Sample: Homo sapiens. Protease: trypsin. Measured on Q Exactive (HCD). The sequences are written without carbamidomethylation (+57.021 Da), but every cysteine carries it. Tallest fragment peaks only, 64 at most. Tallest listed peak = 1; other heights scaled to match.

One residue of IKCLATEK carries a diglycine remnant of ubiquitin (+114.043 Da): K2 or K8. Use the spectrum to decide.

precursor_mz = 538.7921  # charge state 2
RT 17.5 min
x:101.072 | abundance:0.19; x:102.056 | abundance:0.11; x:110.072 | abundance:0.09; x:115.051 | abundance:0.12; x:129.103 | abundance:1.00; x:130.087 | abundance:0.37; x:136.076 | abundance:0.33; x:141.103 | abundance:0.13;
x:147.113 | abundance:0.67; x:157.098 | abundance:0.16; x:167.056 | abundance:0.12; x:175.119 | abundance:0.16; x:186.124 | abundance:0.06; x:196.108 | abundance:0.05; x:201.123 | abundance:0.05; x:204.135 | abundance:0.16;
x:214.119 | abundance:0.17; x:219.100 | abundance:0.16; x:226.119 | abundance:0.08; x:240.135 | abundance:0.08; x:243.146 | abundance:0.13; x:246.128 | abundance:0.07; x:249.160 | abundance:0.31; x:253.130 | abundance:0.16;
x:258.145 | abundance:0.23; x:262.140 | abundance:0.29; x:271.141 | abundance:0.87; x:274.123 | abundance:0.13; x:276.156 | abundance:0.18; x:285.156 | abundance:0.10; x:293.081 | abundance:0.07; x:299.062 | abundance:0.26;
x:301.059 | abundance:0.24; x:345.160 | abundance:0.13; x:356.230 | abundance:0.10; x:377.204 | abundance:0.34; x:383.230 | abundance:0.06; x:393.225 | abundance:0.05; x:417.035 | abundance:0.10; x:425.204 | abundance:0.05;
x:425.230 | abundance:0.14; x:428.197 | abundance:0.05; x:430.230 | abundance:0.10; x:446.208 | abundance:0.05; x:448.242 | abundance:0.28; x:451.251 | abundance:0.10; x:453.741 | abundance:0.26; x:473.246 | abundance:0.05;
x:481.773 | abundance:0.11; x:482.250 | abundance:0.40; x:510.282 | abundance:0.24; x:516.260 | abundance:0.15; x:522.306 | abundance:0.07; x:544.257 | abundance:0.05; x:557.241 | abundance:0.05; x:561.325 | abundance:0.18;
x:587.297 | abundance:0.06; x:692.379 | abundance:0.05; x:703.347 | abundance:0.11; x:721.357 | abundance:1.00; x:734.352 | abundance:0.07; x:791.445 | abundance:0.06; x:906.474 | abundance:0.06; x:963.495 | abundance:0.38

The signal assigned to y_1 at 147.113, y_3 at 377.204 and y_6 at 721.357 is compatible with K2 and not with K8. K2 is the site: IK(+114.04)CLATEK.

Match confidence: very high
Matched peaks:
| m/z | ion |
|---|---|
| 102.056 | imm. E |
| 129.103 | y_1-H2O |
| 130.087 | y_1-NH3 |
| 147.113 | y_1 |
| 258.145 | y_2-H2O |
| 276.156 | y_2 |
| 345.160 | CLA internal |
| 356.230 | b_2 |
| 377.204 | y_3 |
| 430.230 | y_4-H2O |
| 446.208 | CLAT internal |
| 448.242 | y_4 |
| 473.246 | y_7-H2O++ |
| 482.250 | y_7++ |
| 516.260 | b_3 |
| 561.325 | y_5 |
| 587.297 | K(+114.04)CLA internal |
| 703.347 | y_6-H2O |
| 721.357 | y_6 |
| 963.495 | y_7 |